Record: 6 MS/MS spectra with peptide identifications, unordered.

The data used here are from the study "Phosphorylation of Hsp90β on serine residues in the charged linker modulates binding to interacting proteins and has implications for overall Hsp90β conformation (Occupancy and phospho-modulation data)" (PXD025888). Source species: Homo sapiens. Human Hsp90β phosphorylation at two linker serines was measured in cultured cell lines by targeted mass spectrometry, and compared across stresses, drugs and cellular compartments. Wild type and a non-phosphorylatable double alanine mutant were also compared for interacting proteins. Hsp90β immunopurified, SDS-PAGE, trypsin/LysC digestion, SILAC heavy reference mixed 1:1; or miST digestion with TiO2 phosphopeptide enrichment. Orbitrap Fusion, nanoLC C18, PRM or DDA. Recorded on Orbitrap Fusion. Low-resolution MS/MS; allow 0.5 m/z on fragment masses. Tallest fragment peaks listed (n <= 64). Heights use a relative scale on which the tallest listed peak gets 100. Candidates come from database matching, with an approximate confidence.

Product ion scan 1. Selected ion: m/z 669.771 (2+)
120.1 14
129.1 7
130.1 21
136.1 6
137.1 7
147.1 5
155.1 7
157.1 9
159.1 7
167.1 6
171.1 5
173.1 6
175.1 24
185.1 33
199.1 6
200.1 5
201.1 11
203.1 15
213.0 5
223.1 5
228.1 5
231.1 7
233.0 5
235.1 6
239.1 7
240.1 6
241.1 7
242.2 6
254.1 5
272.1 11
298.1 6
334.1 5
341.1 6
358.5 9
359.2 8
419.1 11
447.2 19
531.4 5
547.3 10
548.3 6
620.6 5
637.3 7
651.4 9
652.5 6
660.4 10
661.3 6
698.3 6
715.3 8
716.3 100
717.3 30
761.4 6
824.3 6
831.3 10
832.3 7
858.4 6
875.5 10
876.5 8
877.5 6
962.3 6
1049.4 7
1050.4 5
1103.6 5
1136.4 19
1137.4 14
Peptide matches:
* TTSSMDPGDMMR[Label:13C(6)15N(4)] (prob. 0.99)
Intensity explained: 49%
Bond coverage: 7 of 11
Interpreted peaks: y6 = 716.3, y1 = 185.1, y6 iso1 = 717.3, a2 = 175.1, y10 or b11-18 = 1136.4, y3 = 447.2, b2 = 203.1, b3-18 = 272.1, y7 = 831.3, y6^2+ = 358.5, b4-18 = 359.2, y9 = 1049.4, y7 iso1 = 832.3, y1-18 = 167.1, y8 = 962.3, y6-18 = 698.3, y2-18 = 298.1, y9 iso1 = 1050.4

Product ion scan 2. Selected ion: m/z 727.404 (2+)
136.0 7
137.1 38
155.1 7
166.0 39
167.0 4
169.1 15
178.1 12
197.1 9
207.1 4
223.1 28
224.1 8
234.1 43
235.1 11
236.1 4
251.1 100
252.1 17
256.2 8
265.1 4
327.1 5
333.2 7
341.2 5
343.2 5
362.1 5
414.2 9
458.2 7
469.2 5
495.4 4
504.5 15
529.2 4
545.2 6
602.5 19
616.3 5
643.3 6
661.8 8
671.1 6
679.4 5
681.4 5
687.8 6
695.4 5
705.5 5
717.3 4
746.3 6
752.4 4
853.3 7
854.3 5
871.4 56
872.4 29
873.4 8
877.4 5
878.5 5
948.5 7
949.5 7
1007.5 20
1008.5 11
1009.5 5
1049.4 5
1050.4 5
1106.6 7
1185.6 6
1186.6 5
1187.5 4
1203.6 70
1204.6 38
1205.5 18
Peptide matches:
* LHPVK[Label:13C(6)15N(2)]PMNAMATK[Label:13C(6)15N(2)] (prob. 0.99)
Intensity explained: 57%
Bond coverage: 10 of 12
Interpreted peaks: b2 = 251.1, y11 = 1203.6, y8 = 871.4, y11 iso1 = 1204.6, y1-18 = 137.1, y8 iso1 = 872.4, a2 = 223.1, y9 = 1007.5, y11^2+ = 602.5, y9^2+ = 504.5, y9 iso1 = 1008.5, y2 = 256.2, y1 = 155.1, y8-18 = 853.3, y4 = 458.2, y10 = 1106.6, y11-18 = 1185.6, y6 = 643.3, y3 = 327.1, y5 = 529.2

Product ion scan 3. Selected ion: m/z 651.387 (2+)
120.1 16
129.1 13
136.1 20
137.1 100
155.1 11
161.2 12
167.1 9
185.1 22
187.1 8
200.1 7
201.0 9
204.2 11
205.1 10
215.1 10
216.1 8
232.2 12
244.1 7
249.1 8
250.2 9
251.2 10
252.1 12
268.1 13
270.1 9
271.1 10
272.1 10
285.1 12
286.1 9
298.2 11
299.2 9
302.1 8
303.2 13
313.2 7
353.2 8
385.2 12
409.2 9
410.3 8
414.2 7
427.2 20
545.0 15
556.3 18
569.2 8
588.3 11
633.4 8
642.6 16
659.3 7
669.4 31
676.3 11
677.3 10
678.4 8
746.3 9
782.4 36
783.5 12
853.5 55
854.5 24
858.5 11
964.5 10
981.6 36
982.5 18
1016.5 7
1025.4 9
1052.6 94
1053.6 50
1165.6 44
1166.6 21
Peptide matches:
* K[Label:13C(6)15N(2)]LAQALLEQGGR[Label:13C(6)15N(4)] (prob. 0.99)
Intensity explained: 54%
Bond coverage: 9 of 11
Interpreted peaks: y10 = 1052.6, y8 = 853.5, y10 iso1 = 1053.6, y11 = 1165.6, y9 = 981.6, y7 = 782.4, y6 = 669.4, y8 iso1 = 854.5, y1 = 185.1, y11 iso1 = 1166.6, y4 = 427.2, y9 iso1 = 982.5, y5 = 556.3, precursor-18^2+ = 642.6, b3-18 = 303.2, y7 iso1 = 783.5, b2-18 = 232.2, b8-17 = 858.5, y9-17 = 964.5, y1-18 = 167.1, y4-18 = 409.2, b2 = 250.2, b6 = 633.4

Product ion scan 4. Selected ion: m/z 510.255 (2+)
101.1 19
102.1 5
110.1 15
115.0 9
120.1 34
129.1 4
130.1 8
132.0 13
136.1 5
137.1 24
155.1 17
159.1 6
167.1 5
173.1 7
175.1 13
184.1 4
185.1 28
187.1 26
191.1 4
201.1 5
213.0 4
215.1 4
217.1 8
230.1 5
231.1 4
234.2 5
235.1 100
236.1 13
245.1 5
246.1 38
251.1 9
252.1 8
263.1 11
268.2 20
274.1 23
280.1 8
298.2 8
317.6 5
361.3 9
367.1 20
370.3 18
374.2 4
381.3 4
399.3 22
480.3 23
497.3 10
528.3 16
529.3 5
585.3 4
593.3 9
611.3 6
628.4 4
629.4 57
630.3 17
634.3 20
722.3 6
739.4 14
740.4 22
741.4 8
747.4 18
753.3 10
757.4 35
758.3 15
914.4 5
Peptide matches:
* DFQTETIR[Label:13C(6)15N(4)] (prob. 0.99)
Intensity explained: 48%
Bond coverage: 6 of 7
Interpreted peaks: a2 = 235.1, y5 = 629.4, y6 = 757.4, imm. F = 120.1, y1 = 185.1, y3 = 399.3, y6-17 = 740.4, y5 iso1 = 630.3, y4 = 528.3, y6 iso1 = 758.3, y6-18 = 739.4, b2 = 263.1, a5 = 593.3, y2 = 298.2, y2-18 = 280.1, y6-17 iso1 = 741.4, y5-18 = 611.3, b6 = 722.3, b2-18 = 245.1, y1-18 = 167.1, y4 iso1 = 529.3, y3-18 = 381.3, b3-17 = 374.2

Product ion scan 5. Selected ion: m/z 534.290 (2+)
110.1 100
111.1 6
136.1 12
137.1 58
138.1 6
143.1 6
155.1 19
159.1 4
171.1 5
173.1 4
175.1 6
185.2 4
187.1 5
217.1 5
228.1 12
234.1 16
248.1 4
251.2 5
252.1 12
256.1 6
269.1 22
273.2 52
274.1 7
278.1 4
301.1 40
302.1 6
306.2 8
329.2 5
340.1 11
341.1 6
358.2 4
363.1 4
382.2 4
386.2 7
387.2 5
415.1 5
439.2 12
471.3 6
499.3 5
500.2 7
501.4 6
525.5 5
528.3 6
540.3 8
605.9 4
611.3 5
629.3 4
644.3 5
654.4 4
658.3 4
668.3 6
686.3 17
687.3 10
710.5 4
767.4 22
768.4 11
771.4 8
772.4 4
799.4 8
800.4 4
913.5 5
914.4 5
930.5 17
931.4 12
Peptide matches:
* HYGGLTGLNK[Label:13C(6)15N(2)] (prob. 0.99)
Intensity explained: 59%
Bond coverage: 9 of 9
Interpreted peaks: y1-18 = 137.1, a2 = 273.2, b2 = 301.1, y8 = 767.4, y2 = 269.1, y1 = 155.1, b7 = 686.3, y9 = 930.5, y9 iso1 = 931.4, imm. Y = 136.1, y4 = 439.2, y2-17 = 252.1, y8 iso1 = 768.4, b3-18 = 340.1, b7 iso1 = 687.3, y5 = 540.3, a8 = 771.4, b8 = 799.4, a5 = 500.2, b5 = 528.3, b7-18 = 668.3, y2-18 = 251.2, b4 = 415.1, b6-18 = 611.3, y3 = 382.2, b8 iso1 = 800.4, y7 = 710.5, a7 = 658.3, b6 = 629.3, b3 = 358.2

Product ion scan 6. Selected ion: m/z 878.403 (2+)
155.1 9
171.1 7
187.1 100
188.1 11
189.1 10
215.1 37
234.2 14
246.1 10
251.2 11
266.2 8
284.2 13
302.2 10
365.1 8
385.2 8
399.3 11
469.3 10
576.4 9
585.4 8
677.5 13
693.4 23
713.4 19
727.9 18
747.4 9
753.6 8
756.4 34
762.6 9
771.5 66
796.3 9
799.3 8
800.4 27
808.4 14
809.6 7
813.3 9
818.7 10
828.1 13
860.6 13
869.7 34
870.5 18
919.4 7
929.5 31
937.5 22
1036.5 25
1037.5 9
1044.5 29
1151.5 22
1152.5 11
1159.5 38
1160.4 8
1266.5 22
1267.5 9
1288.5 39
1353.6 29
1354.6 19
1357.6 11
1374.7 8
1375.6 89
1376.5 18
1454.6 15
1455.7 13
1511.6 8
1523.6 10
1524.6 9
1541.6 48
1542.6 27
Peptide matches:
* TLSTSDDVEDR[Label:13C(6)15N(4)]ENEK[Label:13C(6)15N(2)] (prob. 0.99)
Intensity explained: 55%
Bond coverage: 11 of 14
Interpreted peaks: a2 = 187.1, y13^2+ = 771.5, y13 = 1541.6, b2 = 215.1, precursor-18^2+ = 869.7, y11 = 1353.6, y13 iso1 = 1542.6, y8 = 1036.5, y5 = 693.4, y9 = 1151.5, y7 = 937.5, y10 = 1266.5, y11 iso1 = 1354.6, y12^2+ or b13-18^2+ = 727.9, y12 = 1454.6, y6 = 808.4, y14^2+ = 828.1, y2 or b3-18 = 284.2, y12 iso1 = 1455.7, y11^2+ = 677.5, y9 iso1 = 1152.5, y7^2+ = 469.3, b3 = 302.2, y13-18 = 1523.6, y8 iso1 = 1037.5, y1 = 155.1, y9^2+ = 576.4, y10 iso1 = 1267.5, b4-18 = 385.2, y2-18 = 266.2, y7-18 = 919.4